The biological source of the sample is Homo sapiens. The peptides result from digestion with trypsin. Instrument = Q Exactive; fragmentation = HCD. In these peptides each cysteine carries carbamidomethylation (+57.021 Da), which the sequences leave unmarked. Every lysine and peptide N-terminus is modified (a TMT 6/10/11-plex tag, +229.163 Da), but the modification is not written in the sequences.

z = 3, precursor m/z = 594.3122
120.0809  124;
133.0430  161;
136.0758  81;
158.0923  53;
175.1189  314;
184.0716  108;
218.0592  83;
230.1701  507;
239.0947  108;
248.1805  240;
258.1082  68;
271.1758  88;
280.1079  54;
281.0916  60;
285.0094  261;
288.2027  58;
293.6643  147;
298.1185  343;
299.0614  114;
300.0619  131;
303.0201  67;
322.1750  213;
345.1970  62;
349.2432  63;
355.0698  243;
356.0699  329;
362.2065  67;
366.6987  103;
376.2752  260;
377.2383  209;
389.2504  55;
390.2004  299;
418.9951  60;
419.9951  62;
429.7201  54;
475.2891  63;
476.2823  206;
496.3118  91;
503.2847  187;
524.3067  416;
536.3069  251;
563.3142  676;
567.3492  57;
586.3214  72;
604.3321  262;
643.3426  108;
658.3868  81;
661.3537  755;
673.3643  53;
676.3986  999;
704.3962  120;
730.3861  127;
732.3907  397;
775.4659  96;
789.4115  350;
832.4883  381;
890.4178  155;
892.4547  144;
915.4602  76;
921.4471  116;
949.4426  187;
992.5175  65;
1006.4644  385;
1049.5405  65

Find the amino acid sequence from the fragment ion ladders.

Taking the precursor at m/z 594.3122 with its charge of 3+, we get a neutral mass of 1779.915 Da.

y series, C-terminal end first, starting from the mass of water plus a proton (19.018):
y1 175.1189: +156.1011 = R
y2 288.2027: +113.0838 = L/I
y3 389.2504: +101.0477 = T
y4 476.2823: +87.0319 = S
y5 563.3142: +87.0319 = S
y6 676.3986: +113.0844 = L/I
y7 775.4659: +99.0673 = V
y8 832.4883: +57.0224 = G
y9 992.5175: +160.0292 = C(+57.02)
y10 1049.5405: +57.0230 = G
Delta (MH+ - last y): 731.38 = a gap, not read here

b series, read from the N-terminus, beginning at a proton (1.007):
b1 390.2004: +389.1931 = C(+57.02) with the terminal +229.16
b2 503.2847: +113.0843 = L/I
b3 604.3321: +101.0474 = T
b4 661.3537: +57.0216 = G
b5 732.3907: +71.0370 = A
b6 789.4115: +57.0208 = G
b7 949.4426: +160.0311 = C(+57.02)
b8 1006.4644: +57.0218 = G

Peptide match CLTGAGCGVLSSTLR; calc. mass 1779.917 Da. The steps do not tell L from I, so the letters chosen there are not shown by the ladders.

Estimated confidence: 99%
Interpreted peaks:
175.1189 → y1
288.2027 → y2
389.2504 → y3
476.2823 → y4
563.3142 → y5
676.3986 → y6
775.4659 → y7
832.4883 → y8
992.5175 → y9
1049.5405 → y10
390.2004 → b1
503.2847 → b2
604.3321 → b3
661.3537 → b4
732.3907 → b5
789.4115 → b6
949.4426 → b7
1006.4644 → b8
158.0923 → y1-NH3
271.1758 → y2-NH3
658.3868 → y6-H2O
586.3214 → b3-H2O
643.3426 → b4-H2O
362.2065 → a1
475.2891 → a2
704.3962 → a5
921.4471 → a7
218.0592 → internal GC
133.0430 → immonium C(cam)
230.1701 → tag ion